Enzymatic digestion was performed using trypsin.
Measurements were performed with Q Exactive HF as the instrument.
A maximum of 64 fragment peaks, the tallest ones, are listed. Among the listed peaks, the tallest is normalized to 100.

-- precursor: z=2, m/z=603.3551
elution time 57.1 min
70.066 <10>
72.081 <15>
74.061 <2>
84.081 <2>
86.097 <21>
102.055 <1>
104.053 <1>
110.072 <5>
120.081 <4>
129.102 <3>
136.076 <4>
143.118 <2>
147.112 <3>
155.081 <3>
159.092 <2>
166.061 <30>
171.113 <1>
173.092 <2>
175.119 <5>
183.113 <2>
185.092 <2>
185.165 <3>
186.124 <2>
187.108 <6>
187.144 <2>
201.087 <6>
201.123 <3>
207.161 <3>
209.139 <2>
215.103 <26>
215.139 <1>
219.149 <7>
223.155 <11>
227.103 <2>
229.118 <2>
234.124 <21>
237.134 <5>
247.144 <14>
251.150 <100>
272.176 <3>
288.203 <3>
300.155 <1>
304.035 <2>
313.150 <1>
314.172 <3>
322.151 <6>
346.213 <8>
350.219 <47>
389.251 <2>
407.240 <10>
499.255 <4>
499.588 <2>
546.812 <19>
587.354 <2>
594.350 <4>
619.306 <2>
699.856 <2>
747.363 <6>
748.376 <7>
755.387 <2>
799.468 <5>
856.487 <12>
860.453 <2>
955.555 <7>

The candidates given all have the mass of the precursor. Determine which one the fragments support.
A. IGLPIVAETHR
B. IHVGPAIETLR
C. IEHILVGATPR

Option B, IHVGPAIETLR. Matched b and y ions by option: 3 for A, 10 for B and 3 for C.

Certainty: very high
Peaks accounted for: 251.150 (b2), 350.219 (b3), 86.097 (imm. L/I), 546.812 (y10^2+), 72.081 (imm. V), 856.487 (y8), 223.155 (a2), 70.066 (imm. P), 407.240 (b4), 955.555 (y9), 110.072 (imm. H), 237.134 (internal HV), 799.468 (y7), 175.119 (y1), 594.350 (prec-18^2+), 314.172 (internal AIE), 288.203 (y2), 155.081 (internal GP), 389.251 (y3), 187.144 (internal TL-28), 209.139 (internal HV-28), 74.061 (imm. T), 215.139 (internal TL), 102.055 (imm. E)